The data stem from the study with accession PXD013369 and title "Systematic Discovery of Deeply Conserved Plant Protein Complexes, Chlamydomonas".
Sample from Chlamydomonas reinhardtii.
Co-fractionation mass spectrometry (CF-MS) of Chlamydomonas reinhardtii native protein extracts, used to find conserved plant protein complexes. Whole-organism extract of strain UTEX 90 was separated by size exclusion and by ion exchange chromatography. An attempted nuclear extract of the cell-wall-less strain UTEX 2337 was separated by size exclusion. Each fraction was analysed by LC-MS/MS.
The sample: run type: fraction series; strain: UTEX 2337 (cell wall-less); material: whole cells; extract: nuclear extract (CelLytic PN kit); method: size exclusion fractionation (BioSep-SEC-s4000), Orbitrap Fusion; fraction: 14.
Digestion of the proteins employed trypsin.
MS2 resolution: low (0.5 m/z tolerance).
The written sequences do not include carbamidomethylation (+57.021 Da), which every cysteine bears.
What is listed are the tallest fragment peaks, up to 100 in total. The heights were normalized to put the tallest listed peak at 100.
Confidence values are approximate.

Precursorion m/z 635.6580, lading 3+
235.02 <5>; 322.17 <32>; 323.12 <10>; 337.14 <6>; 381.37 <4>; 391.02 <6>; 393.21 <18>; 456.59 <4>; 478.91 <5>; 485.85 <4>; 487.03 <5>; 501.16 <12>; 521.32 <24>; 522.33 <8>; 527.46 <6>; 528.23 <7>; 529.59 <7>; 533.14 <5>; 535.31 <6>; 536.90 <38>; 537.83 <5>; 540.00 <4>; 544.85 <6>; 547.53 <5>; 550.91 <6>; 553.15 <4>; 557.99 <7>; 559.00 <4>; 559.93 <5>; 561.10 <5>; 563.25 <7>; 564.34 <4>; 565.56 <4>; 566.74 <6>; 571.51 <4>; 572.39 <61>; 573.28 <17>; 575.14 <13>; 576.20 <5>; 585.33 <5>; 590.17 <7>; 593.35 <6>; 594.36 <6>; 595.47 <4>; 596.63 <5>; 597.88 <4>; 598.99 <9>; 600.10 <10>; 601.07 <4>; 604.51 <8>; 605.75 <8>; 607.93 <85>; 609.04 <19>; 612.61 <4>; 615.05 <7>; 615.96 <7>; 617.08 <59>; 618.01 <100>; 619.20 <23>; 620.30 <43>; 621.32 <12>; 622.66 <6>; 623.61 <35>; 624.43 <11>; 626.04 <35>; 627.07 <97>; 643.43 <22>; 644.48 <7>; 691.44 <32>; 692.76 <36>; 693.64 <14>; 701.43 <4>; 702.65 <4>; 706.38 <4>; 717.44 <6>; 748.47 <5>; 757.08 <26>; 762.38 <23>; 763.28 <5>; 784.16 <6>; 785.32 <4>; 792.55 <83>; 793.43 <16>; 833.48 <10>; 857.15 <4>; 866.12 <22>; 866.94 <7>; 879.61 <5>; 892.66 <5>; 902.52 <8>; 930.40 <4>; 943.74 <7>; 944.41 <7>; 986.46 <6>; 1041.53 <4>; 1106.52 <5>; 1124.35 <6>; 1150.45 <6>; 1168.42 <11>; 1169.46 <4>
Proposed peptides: {"RELWESEAAAAAVQAFR": 0.99}
Modifications: none
Theoretical neutral mass: 1903.9541 Da
Precursor error: -1.0 ppm
Bond coverage: 10 of 16
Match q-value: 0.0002
Residues whose order the peaks leave open: R1-W4, E5-E7, F16-R17
Matched peaks:
322.17: y(2)
393.21: y(3)
501.16: b(8)^2
521.32: y(4)
522.33: y(4) 13C
536.90: b(9)^2
572.39: b(10)^2
585.33: b(4)
598.99: b(11)-H2O^2
607.93: b(11)^2
620.30: y(5)
621.32: y(5) 13C
643.43: b(12)^2
691.44: y(6)
692.76: b(13)^2
757.08: b(14)^2
762.38: y(7)
763.28: y(7) 13C
792.55: b(15)^2
833.48: y(8)
866.12: b(16)^2 or y(16)-H2O^2
902.52: a(7)
930.40: b(7)